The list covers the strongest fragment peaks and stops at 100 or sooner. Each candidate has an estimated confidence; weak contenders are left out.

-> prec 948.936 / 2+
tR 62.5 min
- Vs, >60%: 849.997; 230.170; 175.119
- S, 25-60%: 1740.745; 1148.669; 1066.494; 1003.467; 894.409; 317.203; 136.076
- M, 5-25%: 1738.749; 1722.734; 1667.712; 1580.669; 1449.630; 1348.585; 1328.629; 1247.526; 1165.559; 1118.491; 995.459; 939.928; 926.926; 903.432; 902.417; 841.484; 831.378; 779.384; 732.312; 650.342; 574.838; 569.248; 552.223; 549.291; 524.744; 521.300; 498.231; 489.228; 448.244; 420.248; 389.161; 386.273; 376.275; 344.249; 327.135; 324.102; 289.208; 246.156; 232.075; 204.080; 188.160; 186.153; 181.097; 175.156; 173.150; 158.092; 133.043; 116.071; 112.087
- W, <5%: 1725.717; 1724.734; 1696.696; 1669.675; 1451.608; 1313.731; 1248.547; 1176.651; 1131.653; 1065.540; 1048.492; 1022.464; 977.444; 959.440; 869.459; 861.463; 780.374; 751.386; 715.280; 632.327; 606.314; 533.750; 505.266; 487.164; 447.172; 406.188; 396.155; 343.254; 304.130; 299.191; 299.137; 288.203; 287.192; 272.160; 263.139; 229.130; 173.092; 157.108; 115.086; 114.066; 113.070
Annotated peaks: 112.087 imm R-NH3; 133.043 imm C(cam); 136.076 imm Y; 157.108 y1-H2O; 158.092 y1-NH3; 173.092 int(TA); 175.119 y1; 204.080 int(C[Carbamidomethyl]A-CO); 229.130 y2-NH3; 230.170 intact tag; 232.075 int(C[Carbamidomethyl]A); 246.156 y2; 263.139 int(VY); 272.160 int(TAV); 289.208 a1; 299.137 int(YY-CO); 317.203 b1; 324.102 int(YC[Carbamidomethyl]); 327.135 int(YY); 389.161 y3-NH3; 406.188 y3; 420.248 a2; 447.172 int(TTED); 448.244 b2; 487.164 int(YYC[Carbamidomethyl]); 521.300 a3; 549.291 b3; 552.223 y4-NH3; 569.248 y4; 632.327 b4-H2O; 650.342 b4; 715.280 y5-NH3; 732.312 y5; 751.386 a5; 779.384 b5; 831.378 y6; 894.409 b6; 902.417 y7; 939.928 p-H2O++; 977.444 b7-H2O; 995.459 b7; 1003.467 y8; 1048.492 b8-H2O; 1066.494 b8; 1118.491 y9; 1165.559 b9; 1247.526 y10; 1328.629 b10; 1348.585 y11; 1449.630 y12; 1580.669 y13; 1722.734 b13
Interpretation: [TMT6plex]-SMTTEDTAVYYC[Carbamidomethyl]AR
Reliability: confident, 99%
Monoisotopic mass: 1895.8596 Da
Matched intensity: 65%
Cleavages seen: 13 of 13
Precursor neutral mass: 1895.857 Da
Cleavage: one end was not made by the enzyme
Order not fixed by the main ion series: none

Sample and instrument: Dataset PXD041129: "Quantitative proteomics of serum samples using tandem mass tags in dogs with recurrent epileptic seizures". This sample is of Canis lupus origin. Experimental condition: material: serum. The digestion used trypsin. MS used: Q Exactive.